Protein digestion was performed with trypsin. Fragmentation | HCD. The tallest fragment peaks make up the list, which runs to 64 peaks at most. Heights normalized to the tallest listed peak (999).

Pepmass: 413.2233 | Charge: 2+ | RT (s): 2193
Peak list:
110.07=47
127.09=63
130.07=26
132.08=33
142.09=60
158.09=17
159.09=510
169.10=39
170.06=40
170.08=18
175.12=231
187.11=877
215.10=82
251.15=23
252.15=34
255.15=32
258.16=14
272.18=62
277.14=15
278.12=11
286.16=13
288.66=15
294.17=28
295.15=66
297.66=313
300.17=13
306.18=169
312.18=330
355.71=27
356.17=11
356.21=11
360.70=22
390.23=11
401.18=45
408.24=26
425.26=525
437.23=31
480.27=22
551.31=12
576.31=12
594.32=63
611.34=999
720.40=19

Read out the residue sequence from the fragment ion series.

Precursor at m/z 413.2233 and 2+, hence neutral mass 824.432 Da.

The y ladder begins at 19.018 (water plus a proton) and is read from the C-terminus:
y1 175.12: +156.10 = R
y2 312.18: +137.06 = H
y3 425.26: +113.08 = L/I
y4 611.34: +186.08 = W
MH+ - last y ion: 214.10 = perhaps D + V (order unknown)

For the b series, read from the N-terminus and start from a proton (1.007):
b2 215.10: +214.09 = perhaps D + V (order unknown)
b3 401.18: +186.08 = W
Step from the last b ion to MH+ less water: 406.25 = a gap that this step does not resolve

So far the sequence reads {214.09}WLHR, with masses in place of the unread parts. Any L could be I.

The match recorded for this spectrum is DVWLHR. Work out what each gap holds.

214.09 Da is DV, whose residues add up to 214.095.
Total: 824.429 Da calculated, 824.432 Da from the precursor.

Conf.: very strong
Labelled peaks: 611.34 y4; 187.11 a2; 425.26 y3; 159.09 immonium W; 312.18 y2; 297.66 y4-NH3^2; 175.12 y1; 306.18 y4^2; 215.10 b2; 295.15 y2-NH3; 594.32 y4-NH3; 272.18 int(WL-CO); 110.07 immonium H; 401.18 b3; 437.23 int(WLH); 294.17 y2-H2O; 355.71 y5^2; 408.24 y3-NH3; 251.15 int(LH); 158.09 y1-NH3; 258.16 int(VW-CO); 286.16 int(VW); 300.17 int(WL)